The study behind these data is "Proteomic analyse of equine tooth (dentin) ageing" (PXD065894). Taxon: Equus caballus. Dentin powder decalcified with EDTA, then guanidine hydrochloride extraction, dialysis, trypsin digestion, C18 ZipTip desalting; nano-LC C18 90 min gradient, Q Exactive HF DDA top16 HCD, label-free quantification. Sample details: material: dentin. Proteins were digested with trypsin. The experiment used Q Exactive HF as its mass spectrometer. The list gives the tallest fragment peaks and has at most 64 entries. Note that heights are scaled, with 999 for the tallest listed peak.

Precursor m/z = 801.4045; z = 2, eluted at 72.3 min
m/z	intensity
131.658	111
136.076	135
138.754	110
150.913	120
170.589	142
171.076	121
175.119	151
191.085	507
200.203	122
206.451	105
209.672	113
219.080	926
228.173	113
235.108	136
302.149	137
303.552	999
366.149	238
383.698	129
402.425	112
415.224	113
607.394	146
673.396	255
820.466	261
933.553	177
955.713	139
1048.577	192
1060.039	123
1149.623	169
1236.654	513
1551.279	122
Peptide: M[Oxidation]AFSTDLFSLVAQR [high, 99%]
Modifications: oxidation on M1; Observed mass: 1600.794 Da; Order taken from the database: M1-A2, S9-Q13
Assignments: 219.080 (b2), 1236.654 (y11), 191.085 (a2), 820.466 (y7), 673.396 (y6), 366.149 (b3), 1048.577 (y9), 933.553 (y8), 1149.623 (y10), 175.119 (y1), 302.149 (b3-64), 235.108 (FS internal)